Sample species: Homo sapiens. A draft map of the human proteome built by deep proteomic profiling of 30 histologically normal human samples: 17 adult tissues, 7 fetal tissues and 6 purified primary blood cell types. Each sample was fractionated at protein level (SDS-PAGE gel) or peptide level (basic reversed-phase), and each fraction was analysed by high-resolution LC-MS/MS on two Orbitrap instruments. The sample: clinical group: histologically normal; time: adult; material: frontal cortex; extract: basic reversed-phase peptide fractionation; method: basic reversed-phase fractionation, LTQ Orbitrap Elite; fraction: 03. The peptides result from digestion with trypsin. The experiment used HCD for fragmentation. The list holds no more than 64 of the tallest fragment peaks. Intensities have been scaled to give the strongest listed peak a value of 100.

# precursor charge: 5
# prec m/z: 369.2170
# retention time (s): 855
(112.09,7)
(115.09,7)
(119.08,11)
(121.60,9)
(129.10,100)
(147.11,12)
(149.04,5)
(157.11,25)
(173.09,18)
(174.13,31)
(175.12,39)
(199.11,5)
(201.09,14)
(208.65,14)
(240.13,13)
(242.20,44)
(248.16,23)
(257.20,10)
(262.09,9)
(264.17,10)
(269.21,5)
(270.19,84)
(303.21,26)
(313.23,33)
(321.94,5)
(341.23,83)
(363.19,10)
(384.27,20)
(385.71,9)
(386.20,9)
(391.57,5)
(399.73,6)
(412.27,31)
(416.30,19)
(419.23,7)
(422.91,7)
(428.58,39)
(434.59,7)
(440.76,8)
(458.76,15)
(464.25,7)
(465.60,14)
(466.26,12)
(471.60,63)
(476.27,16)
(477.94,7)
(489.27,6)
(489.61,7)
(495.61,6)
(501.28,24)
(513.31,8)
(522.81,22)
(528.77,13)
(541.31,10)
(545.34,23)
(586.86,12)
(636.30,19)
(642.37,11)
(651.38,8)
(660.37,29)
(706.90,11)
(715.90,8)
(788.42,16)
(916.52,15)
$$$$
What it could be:
1) RIAAEEKKKQDELKR (confidence 99%)
Molecular formula: C78H140N26O25
Theoretical neutral mass: 1841.0483 Da
Error: +0.2 ppm
Explained intensity: 60%
Cleavages seen: 13 of 14
From protein: ATP synthase F(0) complex subunit e, mitochondrial (ATP5ME, P56385)
Residues whose order the peaks leave open: R1-I2
Annotation: 112.09 R-NH3 immonium, 157.11 y1-H2O, 173.09 int AE-CO, 175.12 y1, 201.09 int AE, 208.65 y3^2, 242.20 a2, 257.20 int KK, 264.17 y4-H2O^2, 270.19 b2, 303.21 y2, 313.23 a3, 341.23 b3, 384.27 a4, 385.71 y6-H2O^2, 386.20 y6-NH3^2, 391.57 y9^3, 412.27 b4, 416.30 y3, 434.59 y10^3, 458.76 y7^2, 501.28 y12^3, 513.31 a5, 522.81 y8^2, 541.31 b5, 545.34 y4, 586.86 y9^2, 642.37 y10-H2O^2, 651.38 y10^2, 660.37 y5, 706.90 y11-H2O^2, 715.90 y11^2, 788.42 y6, 916.52 y7